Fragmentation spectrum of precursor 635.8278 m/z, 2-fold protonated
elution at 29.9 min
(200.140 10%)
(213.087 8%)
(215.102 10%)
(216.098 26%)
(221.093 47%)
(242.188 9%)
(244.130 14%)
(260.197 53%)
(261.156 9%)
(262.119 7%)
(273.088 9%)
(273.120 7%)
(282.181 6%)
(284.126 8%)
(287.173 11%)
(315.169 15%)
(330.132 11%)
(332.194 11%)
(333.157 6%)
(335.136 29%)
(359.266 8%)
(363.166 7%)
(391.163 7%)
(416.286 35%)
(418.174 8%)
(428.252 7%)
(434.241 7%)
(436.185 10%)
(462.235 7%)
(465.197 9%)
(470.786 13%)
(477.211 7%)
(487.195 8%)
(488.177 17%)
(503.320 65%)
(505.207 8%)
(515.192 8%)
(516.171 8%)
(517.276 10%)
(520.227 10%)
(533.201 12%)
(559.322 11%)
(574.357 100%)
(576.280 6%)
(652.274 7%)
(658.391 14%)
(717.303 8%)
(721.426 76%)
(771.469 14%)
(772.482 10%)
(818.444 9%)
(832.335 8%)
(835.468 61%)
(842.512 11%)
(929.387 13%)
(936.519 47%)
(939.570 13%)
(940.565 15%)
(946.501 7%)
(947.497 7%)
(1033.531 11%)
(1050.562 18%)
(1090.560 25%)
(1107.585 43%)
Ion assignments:
y6: 574.357
y7: 721.426
y5: 503.320
y8: 835.468
y2: 260.197
b2: 221.093
y9: 936.519
y11: 1107.585
y4: 416.286
b3: 335.136
internal NT: 216.098
y11-NH3: 1090.560
y10: 1050.562
internal ASGV: 315.169
internal SGV: 244.130
b5-NH3: 533.201
y10-NH3: 1033.531
y10-NH3^2+: 517.276
b4: 436.185
y8-NH3: 818.444
y2-H2O: 242.188
y3: 359.266
b4-H2O: 418.174
internal TNF: 363.166
internal NF: 262.119
internal GNT: 273.120
internal NTNF: 477.211
internal NFA: 333.157
Assignment: YGNTNFASGVLK
Match confidence: 0.99
Mods: none; Formula: C57H87N15O18; Backbone bonds with an ion: 10 of 11; From protein: Beta-1,3-glucan-binding protein-like (LOC113520075, A0ABM3N5X0)
Likely interfering peptide: VDDPALVNIANK (2+, m/z 634.85): b2 215.102, y2 261.156, b3 330.132, y3 332.194, y5 559.322, y6 658.391, y7 771.469, y8 842.512, y9 939.570

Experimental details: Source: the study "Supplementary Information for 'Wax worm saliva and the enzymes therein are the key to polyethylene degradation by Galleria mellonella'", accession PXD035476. The sample derives from Galleria mellonella. The study asks whether wax worm (Galleria mellonella larva) saliva and its enzymes oxidize and depolymerize polyethylene. Saliva proteins were profiled by shotgun proteomics, and fractions from size exclusion and ion exchange chromatography were analysed to narrow down candidate oxidases. Digested with trypsin. Recorded on Q Exactive HF.